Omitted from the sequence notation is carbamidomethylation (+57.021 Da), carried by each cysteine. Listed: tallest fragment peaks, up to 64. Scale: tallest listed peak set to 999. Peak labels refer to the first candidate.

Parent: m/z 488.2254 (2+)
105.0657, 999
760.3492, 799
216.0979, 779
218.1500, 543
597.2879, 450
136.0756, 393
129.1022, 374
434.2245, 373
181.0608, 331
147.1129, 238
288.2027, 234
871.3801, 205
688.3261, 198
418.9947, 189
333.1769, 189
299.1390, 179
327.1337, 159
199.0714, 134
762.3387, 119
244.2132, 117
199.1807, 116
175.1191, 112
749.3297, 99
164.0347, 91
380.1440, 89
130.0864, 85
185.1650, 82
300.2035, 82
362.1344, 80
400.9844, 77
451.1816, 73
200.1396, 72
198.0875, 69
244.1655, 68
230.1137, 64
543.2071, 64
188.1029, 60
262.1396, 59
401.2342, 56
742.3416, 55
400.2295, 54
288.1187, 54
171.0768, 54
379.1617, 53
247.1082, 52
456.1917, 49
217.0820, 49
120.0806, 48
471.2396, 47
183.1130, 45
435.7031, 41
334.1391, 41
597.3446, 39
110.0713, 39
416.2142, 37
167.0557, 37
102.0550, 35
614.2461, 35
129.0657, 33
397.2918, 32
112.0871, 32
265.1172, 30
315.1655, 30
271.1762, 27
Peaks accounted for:
147.1129,y1 +K
218.1500,y2 +A
333.1769,y3 +D
434.2245,y4 +T
597.2879,y5 +Y
760.3492,y6 +Y
216.0979,b2 +SQ
379.1617,b3 +Y
129.1022,y1-H2O
130.0864,y1-NH3
200.1396,y2-H2O
315.1655,y3-H2O
416.2142,y4-H2O
742.3416,y6-H2O
871.3801,y7-NH3
435.7031,y7-H2O²⁺
198.0875,b2-H2O
199.0714,b2-NH3
362.1344,b3-NH3
188.1029,a2
217.0820,int(TD)
247.1082,int(YT-H2O)
265.1172,int(YT)
288.1187,int(TDA)
299.1390,int(YY-CO)
327.1337,int(YY)
380.1440,int(YTD)
451.1816,int(YTDA)
543.2071,int(YYTD)
136.0756,immonium Y
Sequence: SQYYTDAK - 99%
Molecular formula: C43H62N10O16
Theoretical neutral mass: 974.4345 Da
Explained intensity: 61%
Bonds covered: 6 of 7
Organism: Entamoeba histolytica
Measured neutral mass: 974.436 Da
Order not fixed by the main ion series: S1-Q2

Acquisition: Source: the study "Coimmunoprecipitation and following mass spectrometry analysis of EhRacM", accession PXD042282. The sample was sourced from Entamoeba histolytica HM-1:IMSS. Conditions of this sample: strain: HM-1:IMSS; material: trophozoites; genotype: empty vector (pEhEx-HA mock); treatment: DSP crosslinking; medium: BIS medium; extract: anti-HA co-immunoprecipitation eluate. Proteolytic enzyme: trypsin. The measurements were made on Orbitrap Fusion Lumos.